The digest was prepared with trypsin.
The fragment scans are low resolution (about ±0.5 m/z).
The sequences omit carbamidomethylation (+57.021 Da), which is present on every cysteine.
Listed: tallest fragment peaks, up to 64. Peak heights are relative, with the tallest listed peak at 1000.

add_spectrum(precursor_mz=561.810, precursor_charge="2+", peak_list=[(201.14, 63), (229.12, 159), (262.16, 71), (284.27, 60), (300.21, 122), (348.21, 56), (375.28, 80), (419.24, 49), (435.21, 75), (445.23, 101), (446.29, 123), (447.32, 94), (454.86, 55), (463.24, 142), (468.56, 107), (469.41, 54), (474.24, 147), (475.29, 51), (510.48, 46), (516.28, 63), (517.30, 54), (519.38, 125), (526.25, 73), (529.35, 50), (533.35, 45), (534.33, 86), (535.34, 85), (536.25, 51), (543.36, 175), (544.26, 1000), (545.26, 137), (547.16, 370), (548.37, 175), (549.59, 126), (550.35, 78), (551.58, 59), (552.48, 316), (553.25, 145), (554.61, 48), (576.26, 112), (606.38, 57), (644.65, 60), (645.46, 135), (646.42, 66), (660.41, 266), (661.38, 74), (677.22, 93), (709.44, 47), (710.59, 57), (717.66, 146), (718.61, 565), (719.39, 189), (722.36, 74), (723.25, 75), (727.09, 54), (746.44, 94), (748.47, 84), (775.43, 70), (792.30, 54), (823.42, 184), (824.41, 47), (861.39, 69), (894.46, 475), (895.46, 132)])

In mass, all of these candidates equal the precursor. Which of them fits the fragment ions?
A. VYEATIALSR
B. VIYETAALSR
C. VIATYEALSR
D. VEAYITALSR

D

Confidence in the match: confident, 99%
Identified fragments: [(201.14, "a2"), (229.12, "b2"), (262.16, "y2"), (300.21, "b3"), (375.28, "y3"), (435.21, "a4"), (445.23, "b4-H2O"), (446.29, "y4"), (463.24, "b4"), (529.35, "y5-H2O"), (547.16, "y5"), (552.48, "precursor-H2O(2+)"), (576.26, "b5"), (660.41, "y6"), (661.38, "y6 13C"), (677.22, "b6"), (748.47, "b7"), (823.42, "y7"), (824.41, "y7 13C"), (861.39, "b8"), (894.46, "y8"), (895.46, "y8 13C")]